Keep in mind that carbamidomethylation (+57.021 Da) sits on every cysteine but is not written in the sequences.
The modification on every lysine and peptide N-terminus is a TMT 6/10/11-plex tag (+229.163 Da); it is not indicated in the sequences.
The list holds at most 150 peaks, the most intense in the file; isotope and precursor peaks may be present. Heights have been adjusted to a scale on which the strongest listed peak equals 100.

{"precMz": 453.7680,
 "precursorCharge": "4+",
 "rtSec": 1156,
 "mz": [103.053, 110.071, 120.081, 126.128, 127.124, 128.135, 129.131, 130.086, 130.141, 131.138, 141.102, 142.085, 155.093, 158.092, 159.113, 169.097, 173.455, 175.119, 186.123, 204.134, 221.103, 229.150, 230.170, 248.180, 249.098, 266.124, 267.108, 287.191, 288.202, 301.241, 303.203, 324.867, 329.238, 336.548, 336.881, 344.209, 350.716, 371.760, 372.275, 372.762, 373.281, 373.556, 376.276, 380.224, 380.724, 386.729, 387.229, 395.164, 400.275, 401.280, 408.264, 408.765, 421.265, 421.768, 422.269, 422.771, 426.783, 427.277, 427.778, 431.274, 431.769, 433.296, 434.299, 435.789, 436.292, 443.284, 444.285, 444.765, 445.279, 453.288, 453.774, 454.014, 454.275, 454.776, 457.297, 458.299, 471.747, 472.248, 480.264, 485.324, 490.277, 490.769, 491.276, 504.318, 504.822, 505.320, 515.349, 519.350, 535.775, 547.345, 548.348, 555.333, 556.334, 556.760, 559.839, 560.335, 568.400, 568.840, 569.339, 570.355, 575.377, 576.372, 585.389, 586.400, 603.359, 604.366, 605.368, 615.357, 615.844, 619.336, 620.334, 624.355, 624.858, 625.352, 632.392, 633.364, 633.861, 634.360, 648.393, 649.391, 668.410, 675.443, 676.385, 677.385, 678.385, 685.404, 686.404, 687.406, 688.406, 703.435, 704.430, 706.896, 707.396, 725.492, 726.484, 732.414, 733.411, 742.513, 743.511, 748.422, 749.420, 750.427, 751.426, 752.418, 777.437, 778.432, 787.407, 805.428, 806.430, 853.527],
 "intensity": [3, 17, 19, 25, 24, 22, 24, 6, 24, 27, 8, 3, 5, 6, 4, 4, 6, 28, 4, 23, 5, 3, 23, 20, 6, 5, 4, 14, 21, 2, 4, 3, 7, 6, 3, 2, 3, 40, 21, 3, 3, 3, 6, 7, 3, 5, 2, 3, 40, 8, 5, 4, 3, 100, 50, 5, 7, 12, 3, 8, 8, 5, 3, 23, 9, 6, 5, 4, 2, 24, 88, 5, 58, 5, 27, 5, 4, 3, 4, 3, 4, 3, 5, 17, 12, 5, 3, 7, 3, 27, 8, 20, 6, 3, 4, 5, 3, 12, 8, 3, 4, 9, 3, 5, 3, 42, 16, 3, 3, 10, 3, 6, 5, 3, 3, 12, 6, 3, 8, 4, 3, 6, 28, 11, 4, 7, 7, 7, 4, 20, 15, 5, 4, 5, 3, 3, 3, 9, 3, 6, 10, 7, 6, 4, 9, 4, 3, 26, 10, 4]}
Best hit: GLFEEHQPLKR (0.99)
Mods: only the fixed ones
Formula: C77[13C]8H136N20[15N]2O21
Monoisotopic mass: 1811.0459 Da
Matched intensity: 43%
Bond coverage: 8 of 10
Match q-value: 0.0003
Precursor neutral mass: 1811.043 Da
Order not fixed by the main ion series: P8-K10
Explained peaks:
371.76: y4²⁺
400.28: b2
175.12: y1
676.39: b4
131.14: tag reporter
547.35: b3
805.43: b5
126.13: tag reporter
130.14: tag reporter
129.13: tag reporter
127.12: tag reporter
435.79: y5²⁺
230.17: intact tag
128.14: tag reporter
120.08: imm. F
110.07: imm. H
504.32: y6²⁺
287.19: b1
633.36: y8²⁺
568.84: y7²⁺
504.82: y6²⁺ iso1
427.28: y5-NH3²⁺
677.39: b4 iso1
806.43: b5 iso1
777.44: a5
436.29: y5²⁺ iso1
742.51: y4
548.35: b3 iso1
648.39: a4
401.28: b2 iso1
569.34: y7²⁺ iso1
519.35: a3
158.09: y1-NH3
633.86: y8²⁺ iso1
336.55: y6³⁺
249.10: int(EH-H2O)
624.36: y8-H2O²⁺
266.12: int(HQ)
725.49: y4-NH3
624.86: y8-H2O²⁺ iso1
706.90: y9²⁺
505.32: y6²⁺ iso2
707.40: y9²⁺ iso1
471.75: b6²⁺
267.11: int(EH)
678.39: b4 iso2
559.84: y7-H2O²⁺
649.39: a4 iso1
743.51: y4 iso1
427.78: y5-NH3²⁺ iso1
568.40: int(PLK)
634.36: y8²⁺ iso2
515.35: y2-NH3
535.78: b7²⁺
395.16: int(EHQ)
336.88: y6³⁺ iso1
472.25: b6²⁺ iso1

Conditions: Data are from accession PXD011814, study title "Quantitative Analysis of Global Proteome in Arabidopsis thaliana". In terms of species, the sample is from Arabidopsis thaliana. Sample details: material: seedling. For digestion, trypsin was used. Spectra were recorded on Q Exactive using HCD fragmentation.